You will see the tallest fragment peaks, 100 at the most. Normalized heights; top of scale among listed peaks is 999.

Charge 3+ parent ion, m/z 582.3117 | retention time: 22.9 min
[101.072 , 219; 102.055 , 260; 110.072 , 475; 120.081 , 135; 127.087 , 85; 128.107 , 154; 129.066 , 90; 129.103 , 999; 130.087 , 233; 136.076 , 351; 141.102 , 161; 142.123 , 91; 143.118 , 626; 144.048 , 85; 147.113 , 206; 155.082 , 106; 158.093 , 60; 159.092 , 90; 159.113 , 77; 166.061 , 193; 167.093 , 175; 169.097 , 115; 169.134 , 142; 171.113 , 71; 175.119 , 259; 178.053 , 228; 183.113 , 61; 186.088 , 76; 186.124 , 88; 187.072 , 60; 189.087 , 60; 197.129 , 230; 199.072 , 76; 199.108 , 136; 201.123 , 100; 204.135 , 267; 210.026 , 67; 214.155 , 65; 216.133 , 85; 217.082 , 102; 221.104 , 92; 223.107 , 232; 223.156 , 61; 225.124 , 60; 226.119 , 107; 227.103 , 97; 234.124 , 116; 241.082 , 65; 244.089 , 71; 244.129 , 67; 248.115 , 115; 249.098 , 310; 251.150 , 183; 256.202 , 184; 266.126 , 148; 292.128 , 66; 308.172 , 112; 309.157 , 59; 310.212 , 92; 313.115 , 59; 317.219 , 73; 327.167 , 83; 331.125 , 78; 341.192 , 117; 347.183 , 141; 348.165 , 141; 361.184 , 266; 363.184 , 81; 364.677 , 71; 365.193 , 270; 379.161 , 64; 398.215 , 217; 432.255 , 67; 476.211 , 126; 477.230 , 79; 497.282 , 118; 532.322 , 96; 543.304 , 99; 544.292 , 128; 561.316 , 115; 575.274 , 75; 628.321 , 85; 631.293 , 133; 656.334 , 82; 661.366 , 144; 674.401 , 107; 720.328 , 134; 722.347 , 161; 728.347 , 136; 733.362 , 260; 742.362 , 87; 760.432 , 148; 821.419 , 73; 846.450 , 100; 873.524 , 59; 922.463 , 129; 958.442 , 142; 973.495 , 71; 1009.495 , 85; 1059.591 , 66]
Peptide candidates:
1. QHVPVLISENMVGH[Carbamidomethyl]K [75%]
Measured neutral mass: 1743.913 Da
Explained peaks: 101.072 is a1, 102.055 is E immonium, 110.072 is H immonium, 129.103 is y1-H2O, 130.087 is y1-NH3, 147.113 is y1, 248.115 is b2-H2O, 249.098 is b2-NH3, 266.126 is b2, 310.212 is int PVL, 313.115 is int SEN-H2O, 331.125 is int SEN, 341.192 is y2, 347.183 is b3-H2O, 348.165 is b3-NH3, 365.193 is b3, 398.215 is y3, 497.282 is y4, 543.304 is b5-H2O, 544.292 is b5-NH3, 561.316 is b5, 628.321 is y5, 674.401 is b6, 742.362 is y6, 958.442 is y8

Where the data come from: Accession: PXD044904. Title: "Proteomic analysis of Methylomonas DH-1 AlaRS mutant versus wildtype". The analysed material came from Methylomonas sp. Experimental condition: strain: DH-1; material: cells; medium: nitrate mineral salts medium with 20% methane. Digested with trypsin. Note that the data were acquired on Q Exactive Plus with HCD fragmentation.